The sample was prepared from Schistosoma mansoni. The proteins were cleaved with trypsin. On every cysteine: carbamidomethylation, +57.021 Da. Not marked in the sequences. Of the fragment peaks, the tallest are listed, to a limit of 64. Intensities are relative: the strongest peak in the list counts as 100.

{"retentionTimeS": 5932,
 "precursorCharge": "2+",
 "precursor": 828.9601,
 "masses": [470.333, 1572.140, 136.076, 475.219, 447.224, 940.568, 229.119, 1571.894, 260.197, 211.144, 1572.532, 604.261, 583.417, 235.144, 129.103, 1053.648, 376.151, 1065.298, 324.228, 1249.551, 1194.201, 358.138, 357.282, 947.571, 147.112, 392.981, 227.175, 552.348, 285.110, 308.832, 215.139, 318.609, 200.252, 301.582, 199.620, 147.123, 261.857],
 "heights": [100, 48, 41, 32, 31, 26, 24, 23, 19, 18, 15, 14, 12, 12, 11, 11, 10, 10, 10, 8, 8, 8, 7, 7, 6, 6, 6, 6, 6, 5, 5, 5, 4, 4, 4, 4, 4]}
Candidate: (-17.03)-QTYVELLEDIPLLK
Match probability: 99%
Molecular formula: C78H125N15O24
Monoisotopic mass: 1655.9022 Da
Precursor mass error: +2.1 ppm
Backbone bonds with an ion: 8 of 13
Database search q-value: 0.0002
From protein: cAMP-dependent protein kinase type II regulatory subunit (A0A3Q0KLT7)
Taxon: Schistosoma mansoni
Identified fragments: y1 = 147.112, y2 = 260.197, y4 = 470.333, y5 = 583.417, y8 = 940.568, y9 = 1053.648, b3 = 376.151, b4 = 475.219, b5 = 604.261, y1-H2O = 129.103, b3-H2O = 358.138, a4 = 447.224, internal IP = 211.144, internal LL = 227.175, internal VE = 229.119, internal IPL = 324.228, imm(Y) = 136.076